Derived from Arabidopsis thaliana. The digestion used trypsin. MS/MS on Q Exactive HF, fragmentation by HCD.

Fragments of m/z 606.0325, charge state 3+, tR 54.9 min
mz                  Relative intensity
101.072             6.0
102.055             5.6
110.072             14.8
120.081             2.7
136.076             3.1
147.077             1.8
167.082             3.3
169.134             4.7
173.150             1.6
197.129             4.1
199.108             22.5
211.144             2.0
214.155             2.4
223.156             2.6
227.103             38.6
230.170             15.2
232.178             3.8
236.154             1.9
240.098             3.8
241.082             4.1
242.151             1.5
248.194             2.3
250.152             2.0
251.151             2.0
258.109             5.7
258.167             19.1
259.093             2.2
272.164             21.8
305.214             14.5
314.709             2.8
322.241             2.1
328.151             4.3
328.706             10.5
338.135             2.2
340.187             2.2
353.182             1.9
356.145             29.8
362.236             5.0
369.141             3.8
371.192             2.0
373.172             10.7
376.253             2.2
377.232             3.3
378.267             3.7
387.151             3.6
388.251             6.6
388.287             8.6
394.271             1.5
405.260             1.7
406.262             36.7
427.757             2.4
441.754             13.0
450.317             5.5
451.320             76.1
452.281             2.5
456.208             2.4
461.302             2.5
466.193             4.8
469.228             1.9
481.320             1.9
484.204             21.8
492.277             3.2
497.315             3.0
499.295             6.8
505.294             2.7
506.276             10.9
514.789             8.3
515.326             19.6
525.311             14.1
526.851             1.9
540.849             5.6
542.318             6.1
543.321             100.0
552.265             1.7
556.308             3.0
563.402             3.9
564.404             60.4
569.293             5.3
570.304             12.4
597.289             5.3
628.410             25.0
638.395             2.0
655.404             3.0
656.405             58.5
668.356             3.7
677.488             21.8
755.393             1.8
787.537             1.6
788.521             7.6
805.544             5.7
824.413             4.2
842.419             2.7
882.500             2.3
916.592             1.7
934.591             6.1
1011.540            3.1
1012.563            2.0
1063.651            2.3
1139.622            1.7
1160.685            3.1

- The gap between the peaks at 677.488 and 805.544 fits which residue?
  A residue mass of 128.059, that of glutamine (Q), matches the observed gap of 128.056.

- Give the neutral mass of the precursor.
  Using (m/z − 1.00728) × 3, the mass is 1815.076 Da.

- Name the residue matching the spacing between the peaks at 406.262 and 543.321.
  The spacing comes out at 137.059. That corresponds to histidine (H), residue mass 137.059.

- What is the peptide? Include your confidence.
  (+304.21)-THLPEEQLLK(+304.21)
Confidence: 99%

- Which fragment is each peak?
  451.32 is y1 +K(+304.21) | 564.40 is y2 +L | 677.49 is y3 +L | 805.54 is y4 +Q | 934.59 is y5 +E | 1160.69 is y7 +PE | 406.26 is b1 +(+304.21)-T | 543.32 is b2 +H | 272.16 is b2^2+ | 656.41 is b3 +L | 328.71 is b3^2+ | 377.23 is b4^2+ +P | 882.50 is b5 +E | 441.75 is b5^2+ | 1011.54 is b6 +E | 506.28 is b6^2+ | 570.30 is b7^2+ +Q | 787.54 is y4-H2O | 788.52 is y4-NH3 | 525.31 is b2-H2O | 638.40 is b3-H2O | 378.27 is a1 | 515.33 is a2 | 628.41 is a3 | 199.11 is internal-PE-CO | 211.14 is internal-LP | 214.16 is internal-QL-CO | 223.16 is internal-HL-CO | 227.10 is internal-PE | 240.10 is internal-EQ-H2O | 241.08 is internal-EE-H2O | 242.15 is internal-QL | 251.15 is internal-HL | 258.11 is internal-EQ | 259.09 is internal-EE | 338.14 is internal-PEE-H2O | 340.19 is internal-LPE | 353.18 is internal-EQL-H2O | 356.15 is internal-PEE | 369.14 is internal-EEQ-H2O | 371.19 is internal-EQL | 387.15 is internal-EEQ | 469.23 is internal-LPEE | 484.20 is internal-PEEQ | 597.29 is internal-PEEQL | 101.07 is immonium Q | 102.06 is immonium E | 110.07 is immonium H | 305.21 is whole tag

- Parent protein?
  Isoflavone reductase homolog P3 (At1g75280, P52577), residues 244 to 253 (other genes whose proteins hold it: 1).

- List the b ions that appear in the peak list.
  b1, b2, b3, b4, b5, b6 and b7.

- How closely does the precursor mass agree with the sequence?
  Taking 606.0323 as the calculated m/z, the error equals +0.3 ppm.